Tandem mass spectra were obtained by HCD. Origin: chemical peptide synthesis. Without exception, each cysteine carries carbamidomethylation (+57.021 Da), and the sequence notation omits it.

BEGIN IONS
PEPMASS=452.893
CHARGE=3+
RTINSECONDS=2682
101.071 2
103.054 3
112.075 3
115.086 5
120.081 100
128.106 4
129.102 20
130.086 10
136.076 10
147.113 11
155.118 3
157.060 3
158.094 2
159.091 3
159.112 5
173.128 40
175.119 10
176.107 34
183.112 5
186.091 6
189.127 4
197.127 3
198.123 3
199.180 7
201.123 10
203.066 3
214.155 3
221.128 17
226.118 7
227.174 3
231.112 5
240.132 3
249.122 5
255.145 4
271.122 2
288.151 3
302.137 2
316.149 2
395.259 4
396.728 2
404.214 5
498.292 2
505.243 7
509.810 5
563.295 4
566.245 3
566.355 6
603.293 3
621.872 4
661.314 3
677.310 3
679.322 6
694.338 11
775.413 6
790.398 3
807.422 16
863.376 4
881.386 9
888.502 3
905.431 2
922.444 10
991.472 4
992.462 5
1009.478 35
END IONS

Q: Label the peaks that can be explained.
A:
147.113	y1 +K
563.295	y4 +RME
694.338	y5 +M
807.422	y6 +L
404.214	y6²⁺
922.444	y7 +D
1009.478	y8 +S
505.243	y8²⁺
249.122	b2 +FT
129.102	y1-H2O
130.086	y1-NH3
677.310	y5-NH3
790.398	y6-NH3
905.431	y7-NH3
991.472	y8-H2O
992.462	y8-NH3
231.112	b2-H2O
221.128	a2
173.128	internal TV-CO
183.112	internal TV-H2O
201.123	internal TV
203.066	internal SD
288.151	internal MR
316.149	internal SDL
120.081	imm(F)

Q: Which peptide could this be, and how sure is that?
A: FTVSDLMRMEK, very strong, 99%

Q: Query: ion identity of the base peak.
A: At m/z 120.081 the ion is imm(F), which denotes the immonium ion of phenylalanine.

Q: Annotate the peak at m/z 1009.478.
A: m/z 1009.478, ion y8, the last 8 residues (SDLMRMEK), charge 1+.

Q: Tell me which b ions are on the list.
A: b2.

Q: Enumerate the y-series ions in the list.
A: y1, y4, y5, y6, y7 and y8.